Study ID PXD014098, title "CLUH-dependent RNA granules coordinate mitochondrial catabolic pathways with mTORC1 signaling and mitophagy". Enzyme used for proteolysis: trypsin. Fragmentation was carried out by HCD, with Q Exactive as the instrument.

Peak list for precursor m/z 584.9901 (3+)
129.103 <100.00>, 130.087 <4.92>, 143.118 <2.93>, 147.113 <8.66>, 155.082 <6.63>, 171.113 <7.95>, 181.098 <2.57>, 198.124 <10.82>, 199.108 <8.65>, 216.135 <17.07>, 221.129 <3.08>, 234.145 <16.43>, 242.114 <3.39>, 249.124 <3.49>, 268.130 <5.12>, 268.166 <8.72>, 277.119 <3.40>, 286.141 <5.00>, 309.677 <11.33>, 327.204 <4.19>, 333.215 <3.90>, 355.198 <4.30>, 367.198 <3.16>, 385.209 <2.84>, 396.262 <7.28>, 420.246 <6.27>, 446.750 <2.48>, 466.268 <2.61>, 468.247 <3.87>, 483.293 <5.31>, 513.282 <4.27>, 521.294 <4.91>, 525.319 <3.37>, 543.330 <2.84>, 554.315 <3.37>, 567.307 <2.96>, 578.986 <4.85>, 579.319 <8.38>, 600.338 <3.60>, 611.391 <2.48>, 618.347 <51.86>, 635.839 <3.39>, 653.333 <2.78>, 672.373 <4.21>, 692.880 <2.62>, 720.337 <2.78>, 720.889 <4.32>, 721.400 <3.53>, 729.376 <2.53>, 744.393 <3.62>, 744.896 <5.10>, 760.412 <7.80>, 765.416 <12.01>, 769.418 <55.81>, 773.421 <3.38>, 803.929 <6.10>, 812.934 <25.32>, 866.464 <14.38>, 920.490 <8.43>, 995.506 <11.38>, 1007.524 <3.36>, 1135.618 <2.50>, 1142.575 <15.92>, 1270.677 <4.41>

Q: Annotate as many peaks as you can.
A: y1-H2O at 129.103, y1-NH3 at 130.087, internal GL-CO at 143.118, y1 at 147.113, internal PG at 155.082, internal GL at 171.113, b2-H2O at 198.124, b2-NH3 at 199.108, b2 at 216.135, internal TF-CO at 221.129, y2 at 234.145, internal SPG at 242.114, internal TF at 249.124, internal PTS-H2O at 268.130, internal PGL at 268.166, internal FE at 277.119, internal PTS at 286.141, y6²⁺ at 309.677, y3 at 333.215, internal SPGL at 355.198, internal PTSV at 385.209, internal PGLK at 396.262, y4 at 420.246, b5-NH3 at 466.268, b5 at 483.293, y14³⁺ at 513.282, y5 at 521.294, internal PGLKF at 543.330, precursor-H2O³⁺ at 578.986, precursor-NH3³⁺ at 579.319, y6-H2O at 600.338, b6 at 611.391, y6 at 618.347, y11²⁺ at 635.839, internal PGLKFE at 672.373, y13²⁺ at 720.889, b14²⁺ at 760.412, y7 at 765.416, y14²⁺ at 769.418, b15²⁺ at 803.929, y15²⁺ at 812.934, y8 at 866.464, y9 at 995.506, b10 at 1135.618, y10 at 1142.575, y11 at 1270.677

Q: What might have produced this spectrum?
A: KSPGLKFETFPTSVSK - confident, 99%